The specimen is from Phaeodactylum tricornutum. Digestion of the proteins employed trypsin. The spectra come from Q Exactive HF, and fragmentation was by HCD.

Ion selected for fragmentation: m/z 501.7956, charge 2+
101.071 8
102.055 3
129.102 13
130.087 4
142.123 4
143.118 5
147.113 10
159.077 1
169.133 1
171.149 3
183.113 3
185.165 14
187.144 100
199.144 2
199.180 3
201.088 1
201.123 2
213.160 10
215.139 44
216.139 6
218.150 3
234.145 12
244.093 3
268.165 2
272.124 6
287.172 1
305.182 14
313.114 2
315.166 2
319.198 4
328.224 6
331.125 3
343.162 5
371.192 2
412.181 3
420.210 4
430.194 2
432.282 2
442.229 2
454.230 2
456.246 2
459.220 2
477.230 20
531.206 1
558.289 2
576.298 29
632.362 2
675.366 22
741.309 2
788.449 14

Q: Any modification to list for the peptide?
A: None.

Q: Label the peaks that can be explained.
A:
a2+: 187.144
b2+: 215.139
y6+: 576.298
y7+: 675.366
y5+: 477.230
y3+: 305.182
y8+: 788.449
int IV-CO: 185.165
y1-H2O+: 129.102
y2+: 234.145
int IV: 213.160
y1+: 147.113
int VGD: 272.124
b3+: 328.224
int VGDA: 343.162
y1-NH3+: 130.087
y4+: 420.210
int VV-CO: 171.149
int GDA: 244.093
int GDAS: 331.125
y6-H2O+: 558.289
int VV: 199.144
y5-H2O+: 459.220
int VVGD: 371.192
int AS: 159.077
y3-H2O+: 287.172

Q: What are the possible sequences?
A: TLIVVGDASK - 0.99